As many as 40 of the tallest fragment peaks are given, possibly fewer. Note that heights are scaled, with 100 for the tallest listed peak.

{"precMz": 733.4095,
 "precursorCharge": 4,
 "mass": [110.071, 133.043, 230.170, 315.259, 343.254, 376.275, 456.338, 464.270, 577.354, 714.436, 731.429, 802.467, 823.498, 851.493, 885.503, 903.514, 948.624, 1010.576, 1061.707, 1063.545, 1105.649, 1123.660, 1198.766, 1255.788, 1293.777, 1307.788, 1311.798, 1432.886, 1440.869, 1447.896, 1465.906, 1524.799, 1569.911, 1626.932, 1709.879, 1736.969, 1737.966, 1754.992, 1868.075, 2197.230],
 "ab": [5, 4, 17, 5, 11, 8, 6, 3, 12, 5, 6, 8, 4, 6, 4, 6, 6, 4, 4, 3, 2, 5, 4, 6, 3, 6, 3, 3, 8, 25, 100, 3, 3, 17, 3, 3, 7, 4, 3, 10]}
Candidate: [TMT6plex]-FSLPGATC[Carbamidomethyl]LQGEGQGHLSQK[TMT6plex]K[TMT6plex] (0.99)
PTMs: a TMT 6/10/11-plex tag on the N-terminus, carbamidomethylation on C8, a TMT 6/10/11-plex tag on K20 and a TMT 6/10/11-plex tag on K21
Chemical formula: C120[13C]12H215N32[15N]3O37S
Monoisotopic mass: 2929.6052 Da
Precursor mass error: +1.2 ppm
Bond coverage: 15 of 20
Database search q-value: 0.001
Precursor neutral mass: 2929.609 Da
Residues whose order the peaks leave open: F1-S2, P4-G5, G13-Q14, S18-K20
Annotated peaks: imm H 110.071, imm C(cam) 133.043, cleaved tag 230.170, y1 376.275, b2 464.270, b3 577.354, b5 731.429, b6 802.467, b7-H2O 885.503, b7 903.514, y4 948.624, y5 1061.707, b8 1063.545, y6 1198.766, y7 1255.788, y9 1440.869, y10 1569.911, y11 1626.932, y12-H2O 1736.969, y12-NH3 1737.966, y12 1754.992, y13 1868.075

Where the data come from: Species of origin: Homo sapiens. Experimental condition: material: esophageal biopsy; multiplexed: Barrett's esophagus, paired adjacent normal and non-Barrett's control biopsies. Protease for the digest: trypsin. MS instrument: Q Exactive HF-X. Charge deconvolution was applied to those fragments whose charge was readable.